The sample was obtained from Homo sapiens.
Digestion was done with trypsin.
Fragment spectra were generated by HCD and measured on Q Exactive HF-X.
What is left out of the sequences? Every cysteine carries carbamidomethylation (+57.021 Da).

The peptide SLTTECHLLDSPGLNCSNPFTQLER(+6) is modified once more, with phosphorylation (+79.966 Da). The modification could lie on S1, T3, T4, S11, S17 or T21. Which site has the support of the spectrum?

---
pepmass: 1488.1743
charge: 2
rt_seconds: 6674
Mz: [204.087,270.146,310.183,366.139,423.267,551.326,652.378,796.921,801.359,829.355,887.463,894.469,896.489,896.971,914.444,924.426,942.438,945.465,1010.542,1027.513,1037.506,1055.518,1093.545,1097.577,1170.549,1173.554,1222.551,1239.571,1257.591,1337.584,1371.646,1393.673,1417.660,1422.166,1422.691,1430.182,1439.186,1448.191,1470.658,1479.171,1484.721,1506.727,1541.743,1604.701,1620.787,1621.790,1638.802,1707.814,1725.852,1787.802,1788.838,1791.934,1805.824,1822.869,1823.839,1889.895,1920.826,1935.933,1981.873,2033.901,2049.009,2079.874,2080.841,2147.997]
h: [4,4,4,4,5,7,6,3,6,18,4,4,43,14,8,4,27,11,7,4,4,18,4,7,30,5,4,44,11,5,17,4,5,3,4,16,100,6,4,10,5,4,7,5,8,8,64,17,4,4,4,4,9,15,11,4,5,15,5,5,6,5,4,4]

Result: site S11, SLTTECHLLDS(ph)PGLNCSNPFTQLER(+6). Judged by y(9) at 1097.577, y(11) at 1371.646 and y(13) at 1541.743, the fit is to S11 and not to S17. Ion(s) b(8) at 942.438, b(9) at 1055.518 and b(10) at 1170.549: match for S11, no match for T4. S11 accounts for b(8) at 942.438, b(9) at 1055.518 and b(10) at 1170.549, which T3 cannot do.

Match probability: 99%
Matched peaks:
- y(2), 310.183
- y(3), 423.267
- y(4), 551.326
- y(5), 652.378
- a(7), 801.359
- b(7), 829.355
- y(7), 896.489
- a(8), 914.444
- b(8)-H2O, 924.426
- b(8), 942.438
- y(8), 1010.542
- b(9)-H2O, 1037.506
- b(9), 1055.518
- y(19)-H3PO4 2+, 1093.545
- y(9), 1097.577
- b(10), 1170.549
- y(20)-H3PO4 2+, 1173.554
- y(20) 2+, 1222.551
- b(11)-H3PO4, 1239.571
- y(10), 1257.591
- y(22) 2+, 1337.584
- y(11), 1371.646
- p-H3PO4 2+, 1439.186
- p-H2O 2+, 1479.171
- y(12), 1484.721
- b(14)-H3PO4, 1506.727
- y(13), 1541.743
- b(14), 1604.701
- b(15)-H3PO4, 1620.787
- y(14)-NH3, 1621.790
- y(14), 1638.802
- y(15)-H3PO4, 1707.814
- y(15)-H2O, 1787.802
- y(15), 1805.824
- y(16)-H3PO4, 1822.869
- y(16), 1920.826
- y(17)-H3PO4, 1935.933
- b(18)-H3PO4, 1981.873
- y(17), 2033.901
- y(18)-H3PO4, 2049.009
- b(18), 2079.874